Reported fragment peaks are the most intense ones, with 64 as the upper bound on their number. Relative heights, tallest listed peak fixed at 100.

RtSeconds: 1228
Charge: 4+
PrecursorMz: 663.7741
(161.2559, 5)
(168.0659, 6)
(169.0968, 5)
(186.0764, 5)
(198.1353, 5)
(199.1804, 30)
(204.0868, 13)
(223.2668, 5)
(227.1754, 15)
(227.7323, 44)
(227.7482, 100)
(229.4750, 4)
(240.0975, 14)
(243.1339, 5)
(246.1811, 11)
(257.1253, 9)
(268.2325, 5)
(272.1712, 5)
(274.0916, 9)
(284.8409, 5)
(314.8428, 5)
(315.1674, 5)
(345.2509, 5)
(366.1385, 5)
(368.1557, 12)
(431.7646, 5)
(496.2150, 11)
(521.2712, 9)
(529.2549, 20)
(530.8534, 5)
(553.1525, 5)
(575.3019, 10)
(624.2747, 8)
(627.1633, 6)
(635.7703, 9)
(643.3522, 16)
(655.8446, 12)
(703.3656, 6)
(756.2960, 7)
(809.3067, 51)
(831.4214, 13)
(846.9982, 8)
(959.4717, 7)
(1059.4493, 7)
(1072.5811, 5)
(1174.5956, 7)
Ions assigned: 199.18 is a2 | 227.18 is b2 | 272.17 is y2 | 529.25 is y4 | 809.31 is y20^3+ | 847.00 is y21^3+ | 1059.45 is y9
Call: LLC(cam)GQHSC(cam)ENPC(cam)HAGNC(cam)QPC(cam)PR
Assignment confidence: 0.60

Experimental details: The peptides result from digestion with trypsin. The spectra were recorded with HCD fragmentation.